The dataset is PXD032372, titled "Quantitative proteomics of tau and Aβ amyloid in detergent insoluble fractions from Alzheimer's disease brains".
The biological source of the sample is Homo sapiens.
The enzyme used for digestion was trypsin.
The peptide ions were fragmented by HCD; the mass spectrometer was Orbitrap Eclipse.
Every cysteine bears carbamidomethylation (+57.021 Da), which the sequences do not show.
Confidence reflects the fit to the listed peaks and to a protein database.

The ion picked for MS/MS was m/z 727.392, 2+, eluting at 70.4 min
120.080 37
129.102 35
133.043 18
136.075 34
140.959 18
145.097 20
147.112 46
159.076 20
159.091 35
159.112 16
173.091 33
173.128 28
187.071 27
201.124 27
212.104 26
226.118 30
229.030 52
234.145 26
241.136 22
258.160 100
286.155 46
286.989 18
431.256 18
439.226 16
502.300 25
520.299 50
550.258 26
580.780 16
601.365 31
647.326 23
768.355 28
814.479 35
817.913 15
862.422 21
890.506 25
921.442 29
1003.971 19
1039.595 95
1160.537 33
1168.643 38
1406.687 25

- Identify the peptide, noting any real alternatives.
  WVEPQNVVAAAAAK
Estimated confidence: very high, 99%
Lower-ranked matches: none in contention

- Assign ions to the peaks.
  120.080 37 ?
129.102 35 y1-H2O
133.043 18 ?
136.075 34 ?
140.959 18 ?
145.097 20 ?
147.112 46 y1
159.076 20 ?
159.091 35 W immonium
159.112 16 ?
173.091 33 ?
173.128 28 ?
187.071 27 ?
201.124 27 y2-NH3
212.104 26 ?
226.118 30 internal PQ
229.030 52 ?
234.145 26 ?
241.136 22 ?
258.160 100 a2
286.155 46 b2
286.989 18 ?
431.256 18 y5
439.226 16 ?
502.300 25 y6
520.299 50 y11^2
550.258 26 ?
580.780 16 ?
601.365 31 y7
647.326 23 ?
768.355 28 ?
814.479 35 y9
817.913 15 ?
862.422 21 ?
890.506 25 ?
921.442 29 ?
1003.971 19 ?
1039.595 95 y11
1160.537 33 ?
1168.643 38 y12
1406.687 25 ?

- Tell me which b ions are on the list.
  b2.

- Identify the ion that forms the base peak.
  Assignment for m/z 258.160: a2, i.e. the first 2 residues (WV), charge 1+, minus CO.

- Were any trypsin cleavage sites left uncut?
  The peptide contains none.